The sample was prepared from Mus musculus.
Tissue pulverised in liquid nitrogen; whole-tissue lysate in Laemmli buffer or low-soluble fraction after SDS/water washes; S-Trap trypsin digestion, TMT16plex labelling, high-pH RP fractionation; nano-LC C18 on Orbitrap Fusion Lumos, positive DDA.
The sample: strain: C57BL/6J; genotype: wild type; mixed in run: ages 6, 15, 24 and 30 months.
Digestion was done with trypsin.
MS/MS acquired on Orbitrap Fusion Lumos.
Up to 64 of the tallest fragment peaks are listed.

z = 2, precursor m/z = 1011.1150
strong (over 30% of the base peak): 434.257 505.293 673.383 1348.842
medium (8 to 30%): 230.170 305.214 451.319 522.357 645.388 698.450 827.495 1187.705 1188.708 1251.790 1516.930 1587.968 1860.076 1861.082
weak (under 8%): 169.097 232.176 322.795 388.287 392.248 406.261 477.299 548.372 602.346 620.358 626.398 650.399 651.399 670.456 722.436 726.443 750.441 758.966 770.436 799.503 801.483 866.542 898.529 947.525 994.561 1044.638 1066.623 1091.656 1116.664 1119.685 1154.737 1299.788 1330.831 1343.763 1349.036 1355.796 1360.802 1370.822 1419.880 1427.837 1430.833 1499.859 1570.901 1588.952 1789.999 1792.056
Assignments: y1 +K(+304.21) 451.319, y2 +A 522.357, y3 +E 651.399, y4 +A 722.436, y5 +K(+304.21) 1154.737, y6 +P 1251.790, y6++ 626.398, y7 +P 1348.842, y8 +A 1419.880, y9 +P 1516.930, y9++ 758.966, y10 +A 1587.968, b1 +(+304.21)-E 434.257, b2 +A 505.293, b3 +P 602.346, b4 +A 673.383, b5 +P 770.436, b7 +PK(+304.21) 1299.788, b7++ 650.399, b8 +A 1370.822, b9 +E 1499.859, b9++ 750.441, b10 +A 1570.901, y7-H2O 1330.831, a1 406.261, a2 477.299, a4 645.388, AP internal 169.097, APPK(+304.21) internal 698.450, PK(+304.21)AEA internal 801.483, PPK(+304.21)AE internal 827.495, PAPPK(+304.21)A internal 866.542, PPK(+304.21)AEA internal 898.529, tag ion 305.214
Candidate: (+304.21)-EAPAPPK(+304.21)AEAK(+304.21)
Assignment confidence: 0.99
Mods: a TMTpro tag on the N-terminus, a TMTpro tag on K7 and a TMTpro tag on K11; Molecular formula: C73[13C]21H156N16[15N]6O25; Precursor mass error: +0.8 ppm; Backbone bonds with an ion: 10 of 10; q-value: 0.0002; Protein match: Large ribosomal subunit protein uL23 (Rpl23a, P62751); Protein positions: 8-18; Organism: Mus musculus; Observed mass: 2020.215 Da